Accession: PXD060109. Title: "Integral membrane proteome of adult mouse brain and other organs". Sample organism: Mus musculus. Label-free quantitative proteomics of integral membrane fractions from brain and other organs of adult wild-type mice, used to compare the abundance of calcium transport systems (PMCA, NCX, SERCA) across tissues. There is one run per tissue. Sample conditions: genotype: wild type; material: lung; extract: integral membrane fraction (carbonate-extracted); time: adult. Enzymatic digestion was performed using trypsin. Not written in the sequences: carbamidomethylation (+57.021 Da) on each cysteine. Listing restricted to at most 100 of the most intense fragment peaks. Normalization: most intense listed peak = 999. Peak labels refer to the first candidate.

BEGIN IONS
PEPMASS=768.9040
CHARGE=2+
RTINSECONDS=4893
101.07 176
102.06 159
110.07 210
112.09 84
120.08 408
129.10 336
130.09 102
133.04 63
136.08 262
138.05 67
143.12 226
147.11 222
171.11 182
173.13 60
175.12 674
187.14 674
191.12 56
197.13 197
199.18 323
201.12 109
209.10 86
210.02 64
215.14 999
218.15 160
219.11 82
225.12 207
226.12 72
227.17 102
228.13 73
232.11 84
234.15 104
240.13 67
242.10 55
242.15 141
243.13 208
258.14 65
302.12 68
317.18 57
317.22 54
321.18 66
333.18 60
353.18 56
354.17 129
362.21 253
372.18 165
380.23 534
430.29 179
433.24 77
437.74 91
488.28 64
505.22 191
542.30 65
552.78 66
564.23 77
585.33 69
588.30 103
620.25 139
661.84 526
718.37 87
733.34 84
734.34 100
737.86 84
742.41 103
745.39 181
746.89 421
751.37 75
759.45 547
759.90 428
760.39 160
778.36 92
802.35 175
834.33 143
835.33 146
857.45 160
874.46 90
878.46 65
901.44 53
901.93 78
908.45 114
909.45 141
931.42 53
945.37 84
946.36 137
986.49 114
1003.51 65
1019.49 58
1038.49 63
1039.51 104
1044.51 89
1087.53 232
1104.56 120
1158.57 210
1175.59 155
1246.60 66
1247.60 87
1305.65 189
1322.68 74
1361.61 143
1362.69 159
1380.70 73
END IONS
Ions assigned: 102.06 -> immonium E | 112.09 -> immonium R-NH3 | 120.08 -> immonium F | 173.13 -> int(SL-CO) | 175.12 -> y1 | 187.14 -> a2 | 191.12 -> int(FA-CO) | 197.13 -> b2-H2O | 201.12 -> int(SL) | 215.14 -> b2 | 219.11 -> int(FA) | 225.12 -> int(LE-H2O) | 243.13 -> int(LE) | 362.21 -> b3 | 380.23 -> y6^2 | 430.29 -> y3 | 433.24 -> b4 | 437.74 -> y7^2 | 542.30 -> y4-NH3 | 552.78 -> y9^2 | 588.30 -> y10^2 | 661.84 -> y11^2 | 718.37 -> y12^2 | 742.41 -> y6-NH3 | 759.45 -> y6 | 759.90 -> p-H2O^2 | 760.39 -> p-NH3^2 | 778.36 -> b7 | 857.45 -> y7-NH3 | 874.46 -> y7 | 986.49 -> y8-NH3 | 1003.51 -> y8 | 1087.53 -> y9-NH3 | 1104.56 -> y9 | 1158.57 -> y10-NH3 | 1175.59 -> y10 | 1305.65 -> y11-NH3 | 1322.68 -> y11 | 1362.69 -> b12
Peptide call: TLFATEDSLEVRR
Assignment confidence: 99%
Competing matches: none
Modifications: none; Formula: C66H109N19O23; Calculated mass: 1535.7944 Da; Share of listed intensity explained: 55%; Organism: Mus musculus; Order not shown by the fragments: S8-E10, V11-R12